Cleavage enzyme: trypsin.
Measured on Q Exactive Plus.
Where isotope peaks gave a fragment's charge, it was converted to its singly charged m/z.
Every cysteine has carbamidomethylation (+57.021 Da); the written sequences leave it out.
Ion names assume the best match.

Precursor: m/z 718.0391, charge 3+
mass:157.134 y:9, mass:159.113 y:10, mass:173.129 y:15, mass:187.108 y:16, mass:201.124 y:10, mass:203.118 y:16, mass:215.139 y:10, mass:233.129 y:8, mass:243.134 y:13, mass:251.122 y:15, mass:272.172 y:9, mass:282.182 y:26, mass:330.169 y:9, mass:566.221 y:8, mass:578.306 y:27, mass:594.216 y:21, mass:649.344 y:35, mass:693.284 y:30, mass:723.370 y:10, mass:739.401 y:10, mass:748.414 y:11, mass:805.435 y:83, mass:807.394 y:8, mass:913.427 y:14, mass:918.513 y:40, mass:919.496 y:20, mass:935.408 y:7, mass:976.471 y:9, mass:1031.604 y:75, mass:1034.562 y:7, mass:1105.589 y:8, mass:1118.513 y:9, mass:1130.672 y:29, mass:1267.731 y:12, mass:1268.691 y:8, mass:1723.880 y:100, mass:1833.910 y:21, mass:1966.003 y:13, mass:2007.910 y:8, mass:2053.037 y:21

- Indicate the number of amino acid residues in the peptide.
  A total of 20 residues.

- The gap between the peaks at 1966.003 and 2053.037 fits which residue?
  It works out to 87.034, which fits serine (S) (residue mass 87.032).

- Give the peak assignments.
  578.306 -> y5, 649.344 -> y6, 748.414 -> y7, 805.435 -> y8, 918.513 -> y9, 1031.604 -> y10, 1130.672 -> y11, 1267.731 -> y12, 1723.880 -> y16, 1966.003 -> y18, 2053.037 -> y19, 187.108 -> b2, 282.182 -> b3-H2O, 159.113 -> a2, 173.129 -> internal-SI-CO, 201.124 -> internal-SI, 215.139 -> internal-IE-CO, 243.134 -> internal-IE, 330.169 -> internal-SIE, 594.216 -> internal-PDDEH, 693.284 -> internal-PDDEHV

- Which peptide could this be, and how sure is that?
  VSIEPDDEHVLLGVAGFQAR
Reliability: very strong, 99%
Close rivals: nothing close

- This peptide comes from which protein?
  tRNA-modifying protein YgfZ (ygfZ, A0A7H8UE68), residues 107 to 126.

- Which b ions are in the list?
  b2.